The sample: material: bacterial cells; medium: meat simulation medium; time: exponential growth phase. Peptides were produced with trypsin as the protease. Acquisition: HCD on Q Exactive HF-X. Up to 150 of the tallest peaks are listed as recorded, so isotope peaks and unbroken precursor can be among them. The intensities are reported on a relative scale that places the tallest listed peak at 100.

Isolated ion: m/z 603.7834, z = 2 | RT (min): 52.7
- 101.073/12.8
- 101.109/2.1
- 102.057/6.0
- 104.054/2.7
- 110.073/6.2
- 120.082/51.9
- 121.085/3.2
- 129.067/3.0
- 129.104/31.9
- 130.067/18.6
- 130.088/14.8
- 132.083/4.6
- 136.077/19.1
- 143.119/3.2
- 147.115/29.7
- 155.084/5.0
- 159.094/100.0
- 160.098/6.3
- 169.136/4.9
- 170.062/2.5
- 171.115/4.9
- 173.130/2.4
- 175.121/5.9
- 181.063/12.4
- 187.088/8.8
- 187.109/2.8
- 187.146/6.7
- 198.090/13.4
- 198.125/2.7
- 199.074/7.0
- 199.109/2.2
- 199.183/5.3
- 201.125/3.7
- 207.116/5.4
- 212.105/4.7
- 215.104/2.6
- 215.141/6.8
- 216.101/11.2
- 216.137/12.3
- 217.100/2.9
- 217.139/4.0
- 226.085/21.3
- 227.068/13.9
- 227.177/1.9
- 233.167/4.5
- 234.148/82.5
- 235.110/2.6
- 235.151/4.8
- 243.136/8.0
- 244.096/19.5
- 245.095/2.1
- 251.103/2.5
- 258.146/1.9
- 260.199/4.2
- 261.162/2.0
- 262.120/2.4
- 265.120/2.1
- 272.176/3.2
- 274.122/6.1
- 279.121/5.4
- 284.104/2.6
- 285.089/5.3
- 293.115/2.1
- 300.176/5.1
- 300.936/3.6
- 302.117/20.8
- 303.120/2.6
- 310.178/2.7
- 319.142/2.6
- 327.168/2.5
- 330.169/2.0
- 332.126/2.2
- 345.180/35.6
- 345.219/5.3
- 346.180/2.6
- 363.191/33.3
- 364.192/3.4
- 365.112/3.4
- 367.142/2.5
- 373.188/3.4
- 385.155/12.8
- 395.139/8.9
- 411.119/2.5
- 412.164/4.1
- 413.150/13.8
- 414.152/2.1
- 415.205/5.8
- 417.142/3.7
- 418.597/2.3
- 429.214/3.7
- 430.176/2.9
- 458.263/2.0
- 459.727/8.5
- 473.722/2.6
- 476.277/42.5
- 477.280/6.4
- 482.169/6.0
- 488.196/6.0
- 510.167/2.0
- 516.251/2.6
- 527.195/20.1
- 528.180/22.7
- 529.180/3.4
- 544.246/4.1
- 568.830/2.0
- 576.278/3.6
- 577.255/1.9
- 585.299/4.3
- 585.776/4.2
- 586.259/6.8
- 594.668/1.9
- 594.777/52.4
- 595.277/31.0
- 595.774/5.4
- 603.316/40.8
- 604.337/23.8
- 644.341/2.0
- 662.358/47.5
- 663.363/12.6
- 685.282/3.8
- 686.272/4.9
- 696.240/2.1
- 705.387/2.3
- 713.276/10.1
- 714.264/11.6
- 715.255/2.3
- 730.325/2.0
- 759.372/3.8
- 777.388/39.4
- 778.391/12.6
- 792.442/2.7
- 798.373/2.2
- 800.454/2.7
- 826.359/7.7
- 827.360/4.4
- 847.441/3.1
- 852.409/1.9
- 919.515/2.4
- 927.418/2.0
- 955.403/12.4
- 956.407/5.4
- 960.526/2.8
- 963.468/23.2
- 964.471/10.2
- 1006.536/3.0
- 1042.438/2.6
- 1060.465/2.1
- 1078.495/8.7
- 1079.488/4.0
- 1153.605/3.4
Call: QDWDWLESK (confidence 0.99)
PTMs: none
Elemental formula: C55H75N13O18
Theoretical neutral mass: 1205.5353 Da
Mass error: +14.0 ppm
Intensity explained: 66%
Cleavages seen: 8 of 8
Measured neutral mass: 1205.552 Da
Residues the ladder does not order: none
Peak identities: a1 (101.073); K immonium (101.109); E immonium (102.057); y1-H2O (129.104); y1-NH3 (130.088); y1 (147.115); W immonium (159.094); W immonium 13C (160.098); internal LE-CO (215.141); a2 (216.101); y2-H2O (216.137); y2-H2O 13C (217.139); b2-H2O (226.085); b2-NH3 (227.068); y2 (234.148); y2 13C (235.151); internal LE (243.136); b2 (244.096); internal DW-CO (274.122); internal WL (300.176); internal DW (302.117); internal DW 13C (303.120); internal LES (330.169); y3-H2O (345.180); y3-H2O 13C (346.180); y3 (363.191); y3 13C (364.192); b3-H2O (412.164); b3-NH3 (413.150); b3-NH3 13C (414.152); internal DWL (415.205); internal DWD (417.142); b3 (430.176); y4-H2O (458.263); y7-NH3 2+ (473.722); y4 (476.277); y4 13C (477.280); internal WDW (488.196); internal WLES (516.251); b4-H2O (527.195); b4-NH3 (528.180); b4-NH3 13C (529.180); internal DWLE (544.246); precursor-H2O 2+ (594.777); precursor-H2O 2+ 13C (595.277); precursor-H2O 2+ 13C2 (595.774); y5-H2O (644.341); y5 (662.358); y5 13C (663.363); b5-H2O (713.276); b5-NH3 (714.264); y6-H2O (759.372); y6 (777.388); y6 13C (778.391); b6-H2O (826.359); b6-H2O 13C (827.360); b7-H2O (955.403); b7-H2O 13C (956.407); y7 (963.468); y7 13C (964.471); b8-H2O (1042.438); y8 (1078.495)